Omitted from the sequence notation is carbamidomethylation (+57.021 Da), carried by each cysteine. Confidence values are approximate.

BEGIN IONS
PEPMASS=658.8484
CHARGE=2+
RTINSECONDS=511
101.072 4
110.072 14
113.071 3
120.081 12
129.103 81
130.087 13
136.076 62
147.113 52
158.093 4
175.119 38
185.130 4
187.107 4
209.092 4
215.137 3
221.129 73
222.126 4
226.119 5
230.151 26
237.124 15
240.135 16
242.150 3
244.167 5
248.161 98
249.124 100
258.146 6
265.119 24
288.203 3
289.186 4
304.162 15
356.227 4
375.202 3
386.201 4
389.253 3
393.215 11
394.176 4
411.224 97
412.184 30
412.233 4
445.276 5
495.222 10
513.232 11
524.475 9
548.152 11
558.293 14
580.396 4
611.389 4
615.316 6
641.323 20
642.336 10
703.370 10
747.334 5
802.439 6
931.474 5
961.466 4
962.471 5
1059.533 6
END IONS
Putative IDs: {"EKQEVAQDTLR": 0.75, "KEQEVAQDTLR": 0.15}
These differ by one swap of neighbours.
Precursor neutral mass: 1315.682 Da
Fragment ions for the first candidate: 101.07 (immonium Q); 158.09 (y1-NH3); 175.12 (y1); 230.15 (a2); 240.14 (b2-H2O); 258.15 (b2); 288.20 (y2); 386.20 (b3); 389.25 (y3); 393.22 (y7-NH3++); 615.32 (y5-NH3); 703.37 (y6); 802.44 (y7); 931.47 (y8); 1059.53 (y9)

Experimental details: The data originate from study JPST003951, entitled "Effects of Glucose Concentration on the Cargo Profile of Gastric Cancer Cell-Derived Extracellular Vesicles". Material from Mus musculus was analysed. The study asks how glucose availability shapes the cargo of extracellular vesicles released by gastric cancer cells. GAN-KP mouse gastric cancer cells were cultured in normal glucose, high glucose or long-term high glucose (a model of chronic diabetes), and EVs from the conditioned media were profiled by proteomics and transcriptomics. The proteins had been digested by trypsin. What were the spectra measured on? Q Exactive.